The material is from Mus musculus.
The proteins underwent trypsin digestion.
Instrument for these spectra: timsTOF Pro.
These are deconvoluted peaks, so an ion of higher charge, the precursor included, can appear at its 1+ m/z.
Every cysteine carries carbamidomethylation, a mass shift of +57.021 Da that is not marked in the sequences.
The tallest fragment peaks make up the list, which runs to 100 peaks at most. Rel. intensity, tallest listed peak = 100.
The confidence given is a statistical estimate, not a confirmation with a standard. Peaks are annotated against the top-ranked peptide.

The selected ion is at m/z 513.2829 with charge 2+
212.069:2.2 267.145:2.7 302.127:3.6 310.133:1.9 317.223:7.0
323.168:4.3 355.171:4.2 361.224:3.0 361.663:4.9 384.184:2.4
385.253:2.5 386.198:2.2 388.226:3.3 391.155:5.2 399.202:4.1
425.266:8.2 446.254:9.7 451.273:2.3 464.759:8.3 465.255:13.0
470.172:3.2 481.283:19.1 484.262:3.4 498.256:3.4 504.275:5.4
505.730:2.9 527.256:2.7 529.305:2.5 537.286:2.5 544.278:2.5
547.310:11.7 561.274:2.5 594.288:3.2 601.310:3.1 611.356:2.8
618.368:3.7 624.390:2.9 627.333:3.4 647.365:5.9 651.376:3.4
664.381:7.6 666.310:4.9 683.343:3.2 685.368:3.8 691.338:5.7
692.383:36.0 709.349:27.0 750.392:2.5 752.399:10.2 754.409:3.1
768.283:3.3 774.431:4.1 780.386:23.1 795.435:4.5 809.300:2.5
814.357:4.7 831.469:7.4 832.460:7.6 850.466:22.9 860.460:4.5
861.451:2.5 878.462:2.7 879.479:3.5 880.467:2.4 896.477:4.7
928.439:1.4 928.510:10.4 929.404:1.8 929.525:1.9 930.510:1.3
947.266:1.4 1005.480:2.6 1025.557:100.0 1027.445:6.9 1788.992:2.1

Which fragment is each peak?
317.223: y3, 446.254: y4, 464.759: y9++, 504.275: parent-H2O++, 529.305: y5-H2O, 547.310: y5, 691.338: b7-H2O, 709.349: b7, 752.399: a8, 774.431: y7, 780.386: b8, 831.469: y8, 861.451: b9-H2O, 928.510: y9, 1025.557: parent

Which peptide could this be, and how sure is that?
1. PPGQVTEAVK: 99%

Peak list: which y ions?
y3, y4, y5, y7, y8 and y9.